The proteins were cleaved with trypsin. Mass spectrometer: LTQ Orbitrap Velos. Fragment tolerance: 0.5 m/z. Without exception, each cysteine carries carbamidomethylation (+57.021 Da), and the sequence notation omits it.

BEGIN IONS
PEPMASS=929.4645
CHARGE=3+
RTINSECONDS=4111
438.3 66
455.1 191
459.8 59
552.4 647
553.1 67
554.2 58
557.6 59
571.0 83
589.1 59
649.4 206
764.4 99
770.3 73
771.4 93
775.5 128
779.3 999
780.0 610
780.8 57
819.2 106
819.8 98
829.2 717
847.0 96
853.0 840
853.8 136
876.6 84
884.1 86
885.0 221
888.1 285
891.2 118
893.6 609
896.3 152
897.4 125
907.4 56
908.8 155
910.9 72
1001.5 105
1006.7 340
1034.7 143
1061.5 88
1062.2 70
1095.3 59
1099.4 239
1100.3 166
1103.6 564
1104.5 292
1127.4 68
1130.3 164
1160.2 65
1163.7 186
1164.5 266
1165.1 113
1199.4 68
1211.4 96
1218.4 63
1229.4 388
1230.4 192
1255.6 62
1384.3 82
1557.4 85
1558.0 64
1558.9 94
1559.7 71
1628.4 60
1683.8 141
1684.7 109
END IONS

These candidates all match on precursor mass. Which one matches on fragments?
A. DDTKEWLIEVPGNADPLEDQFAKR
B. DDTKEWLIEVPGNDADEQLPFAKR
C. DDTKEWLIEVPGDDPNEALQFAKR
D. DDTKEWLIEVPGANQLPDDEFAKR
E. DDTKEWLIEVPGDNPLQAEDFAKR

The peptide is DDTKEWLIEVPGNADPLEDQFAKR (A). Ion types: b and y; matched: 21 for A, 17 for B, 15 for C, 15 for D and 14 for E.

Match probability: 99%
Peak identities:
779.3 → y(14)(2+)
853.0 → y(22)(3+)
829.2 → y(15)(2+)
552.4 → y(9)(2+)
893.6 → y(16)(2+) or y(7)
1103.6 → y(9)
1229.4 → b(10)
1006.7 → y(18)(2+) or y(8)
1104.5 → y(9) 13C
1164.5 → y(20)(2+)
1099.4 → y(19)(2+)
649.4 → y(5)
1230.4 → b(10) 13C
1130.3 → b(9)
1683.8 → b(15)
775.5 → b(6)
891.2 → b(16)(2+) or y(23)(3+)
1684.7 → b(15) 13C
819.2 → y(21)(3+)
1001.5 → b(8)
764.4 → y(6)
553.1 → y(15)(3+)
1218.4 → y(10)
589.1 → b(5)